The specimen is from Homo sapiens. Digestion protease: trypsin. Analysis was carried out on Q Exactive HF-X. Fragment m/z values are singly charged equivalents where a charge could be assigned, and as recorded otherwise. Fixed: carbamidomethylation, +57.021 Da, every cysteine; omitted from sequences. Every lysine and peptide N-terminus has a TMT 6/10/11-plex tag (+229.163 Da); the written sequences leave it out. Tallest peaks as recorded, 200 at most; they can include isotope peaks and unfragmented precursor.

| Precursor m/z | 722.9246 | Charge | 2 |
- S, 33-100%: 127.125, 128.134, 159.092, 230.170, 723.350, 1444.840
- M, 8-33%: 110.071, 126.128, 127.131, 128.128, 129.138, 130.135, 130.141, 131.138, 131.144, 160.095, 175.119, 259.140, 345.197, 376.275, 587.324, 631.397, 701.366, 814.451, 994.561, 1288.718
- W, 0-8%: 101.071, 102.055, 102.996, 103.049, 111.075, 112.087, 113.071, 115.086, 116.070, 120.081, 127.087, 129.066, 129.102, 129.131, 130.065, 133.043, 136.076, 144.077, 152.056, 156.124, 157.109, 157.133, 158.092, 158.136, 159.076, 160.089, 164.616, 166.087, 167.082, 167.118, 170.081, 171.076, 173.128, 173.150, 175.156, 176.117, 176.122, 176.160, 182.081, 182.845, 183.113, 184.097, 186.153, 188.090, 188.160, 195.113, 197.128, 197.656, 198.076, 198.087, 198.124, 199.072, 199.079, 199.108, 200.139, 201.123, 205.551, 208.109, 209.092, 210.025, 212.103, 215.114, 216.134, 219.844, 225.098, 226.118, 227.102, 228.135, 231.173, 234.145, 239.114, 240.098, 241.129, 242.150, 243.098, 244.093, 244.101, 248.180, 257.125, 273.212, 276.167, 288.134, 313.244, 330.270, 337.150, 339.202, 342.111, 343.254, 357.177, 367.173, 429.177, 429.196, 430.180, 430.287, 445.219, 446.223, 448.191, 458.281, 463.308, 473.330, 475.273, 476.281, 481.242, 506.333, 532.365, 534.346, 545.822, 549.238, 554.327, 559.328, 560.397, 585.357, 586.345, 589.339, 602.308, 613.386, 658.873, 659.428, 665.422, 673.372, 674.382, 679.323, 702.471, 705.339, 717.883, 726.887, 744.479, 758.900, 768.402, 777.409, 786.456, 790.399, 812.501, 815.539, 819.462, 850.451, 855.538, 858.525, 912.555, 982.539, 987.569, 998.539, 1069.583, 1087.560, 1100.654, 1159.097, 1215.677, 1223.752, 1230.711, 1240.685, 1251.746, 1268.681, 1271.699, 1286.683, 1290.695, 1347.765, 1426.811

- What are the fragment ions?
  376.275 -> y1 +K | 463.308 -> y2 +S | 534.346 -> y3 +A | 631.397 -> y4 +P | 744.479 -> y5 +L | 858.525 -> y6 +N | 987.569 -> y7 +E | 1100.654 -> y8 +L | 345.197 -> b1 +D | 458.281 -> b2 +L | 587.324 -> b3 +E | 701.366 -> b4 +N | 814.451 -> b5 +L | 982.539 -> b7 +PA | 613.386 -> y4-18 | 430.287 -> a2 | 559.328 -> a3 | 673.372 -> a4 | 786.456 -> a5 | 1444.840 -> p | 357.177 -> LEN internal | 102.055 -> imm. E | 230.170 -> tag ion | 126.128 -> tag reporter | 127.125 -> tag reporter | 127.131 -> tag reporter | 128.128 -> tag reporter | 128.134 -> tag reporter | 129.131 -> tag reporter | 129.138 -> tag reporter | 130.135 -> tag reporter | 130.141 -> tag reporter | 131.138 -> tag reporter | 131.144 -> tag reporter | 231.173 -> tag ion isotope

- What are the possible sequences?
  1. DLENLPASK: 99%

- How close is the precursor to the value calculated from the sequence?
  Error in ppm: +0.5 (calculated m/z 722.9242).